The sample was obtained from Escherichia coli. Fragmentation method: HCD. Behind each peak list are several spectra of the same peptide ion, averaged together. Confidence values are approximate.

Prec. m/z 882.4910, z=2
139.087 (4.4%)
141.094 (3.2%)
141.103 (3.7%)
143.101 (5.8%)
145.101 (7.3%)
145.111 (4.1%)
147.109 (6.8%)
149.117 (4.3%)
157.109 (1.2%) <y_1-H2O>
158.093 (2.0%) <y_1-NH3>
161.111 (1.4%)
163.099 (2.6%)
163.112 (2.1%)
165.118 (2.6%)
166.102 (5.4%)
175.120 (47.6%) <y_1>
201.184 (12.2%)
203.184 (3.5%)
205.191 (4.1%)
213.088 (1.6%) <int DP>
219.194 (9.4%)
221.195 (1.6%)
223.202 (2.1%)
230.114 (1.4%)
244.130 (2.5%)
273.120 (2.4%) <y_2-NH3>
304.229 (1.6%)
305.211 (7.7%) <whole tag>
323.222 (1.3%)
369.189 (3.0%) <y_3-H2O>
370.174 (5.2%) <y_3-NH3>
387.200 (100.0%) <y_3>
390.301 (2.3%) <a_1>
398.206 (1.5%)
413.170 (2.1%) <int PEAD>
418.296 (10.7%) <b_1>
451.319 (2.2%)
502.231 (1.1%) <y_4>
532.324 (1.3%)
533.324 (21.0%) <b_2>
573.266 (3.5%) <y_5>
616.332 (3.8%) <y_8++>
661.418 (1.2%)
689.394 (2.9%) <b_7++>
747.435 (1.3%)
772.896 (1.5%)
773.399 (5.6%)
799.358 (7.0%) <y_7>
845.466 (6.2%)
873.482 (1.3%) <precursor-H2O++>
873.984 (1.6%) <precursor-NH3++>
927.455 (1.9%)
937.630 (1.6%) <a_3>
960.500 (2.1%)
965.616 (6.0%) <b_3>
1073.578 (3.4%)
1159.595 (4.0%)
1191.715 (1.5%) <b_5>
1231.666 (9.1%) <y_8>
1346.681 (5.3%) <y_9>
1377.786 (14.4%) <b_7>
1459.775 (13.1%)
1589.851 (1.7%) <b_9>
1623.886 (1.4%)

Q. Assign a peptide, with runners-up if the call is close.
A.
  [+304.2054]-IDK[+304.2054]PEADPDR, probability 0.99

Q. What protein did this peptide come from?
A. Translation initiation factor IF-2 (infB, P0A705), residues 500 to 509.

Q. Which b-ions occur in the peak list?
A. b1, b2, b3, b5, b7 and b9.

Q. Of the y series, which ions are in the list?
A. y1, y3, y4, y5, y7, y8 and y9.

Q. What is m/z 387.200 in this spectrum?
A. mz=387.200; ion=y_3; description=the last 3 residues (PDR), charge 1+